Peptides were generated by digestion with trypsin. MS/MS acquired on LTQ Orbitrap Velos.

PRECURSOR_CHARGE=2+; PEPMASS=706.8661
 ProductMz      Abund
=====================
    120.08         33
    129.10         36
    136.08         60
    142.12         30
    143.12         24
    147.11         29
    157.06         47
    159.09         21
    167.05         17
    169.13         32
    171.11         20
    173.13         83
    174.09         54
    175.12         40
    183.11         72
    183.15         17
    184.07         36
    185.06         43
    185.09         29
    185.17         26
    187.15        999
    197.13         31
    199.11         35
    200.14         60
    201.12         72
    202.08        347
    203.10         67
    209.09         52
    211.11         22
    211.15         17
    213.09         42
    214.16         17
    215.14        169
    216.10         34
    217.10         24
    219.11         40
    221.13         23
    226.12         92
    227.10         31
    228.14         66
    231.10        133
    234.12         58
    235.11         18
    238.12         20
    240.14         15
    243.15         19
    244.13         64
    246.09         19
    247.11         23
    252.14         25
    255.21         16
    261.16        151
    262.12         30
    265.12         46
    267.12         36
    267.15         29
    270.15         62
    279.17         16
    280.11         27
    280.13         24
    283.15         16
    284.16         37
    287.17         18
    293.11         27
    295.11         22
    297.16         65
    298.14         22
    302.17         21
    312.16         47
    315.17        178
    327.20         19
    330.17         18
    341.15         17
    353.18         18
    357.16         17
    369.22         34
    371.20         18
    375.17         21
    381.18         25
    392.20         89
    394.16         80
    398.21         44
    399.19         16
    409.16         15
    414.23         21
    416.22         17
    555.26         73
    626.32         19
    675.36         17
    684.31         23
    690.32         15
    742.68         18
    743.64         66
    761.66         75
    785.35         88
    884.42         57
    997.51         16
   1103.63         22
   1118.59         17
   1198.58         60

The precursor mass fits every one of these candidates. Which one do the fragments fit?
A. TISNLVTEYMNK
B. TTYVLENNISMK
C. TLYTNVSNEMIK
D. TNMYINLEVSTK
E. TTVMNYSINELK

A. The b and y ion matches total 12 for A, 2 for B, 3 for C, 2 for D and 3 for E.

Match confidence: 0.99
Identified fragments: y1-H2O = 129.10; Y immonium = 136.08; y1 = 147.11; a2 = 187.15; b2-H2O = 197.13; b2 = 215.14; y2-H2O = 243.15; y2-NH3 = 244.13; y2 = 261.16; b3-H2O = 284.16; int. ISN-H2O = 297.16; b3 = 302.17; int. VTE-H2O = 312.16; int. ISN = 315.17; int. NLV = 327.20; int. VTE = 330.17; y3-NH3 = 375.17; y3 = 392.20; int. TEY = 394.16; b4-H2O = 398.21; b4-NH3 = 399.19; int. YMN = 409.16; int. SNLV = 414.23; b4 = 416.22; y4 = 555.26; y5 = 684.31; y6 = 785.35; y7 = 884.42; y8 = 997.51; y10 = 1198.58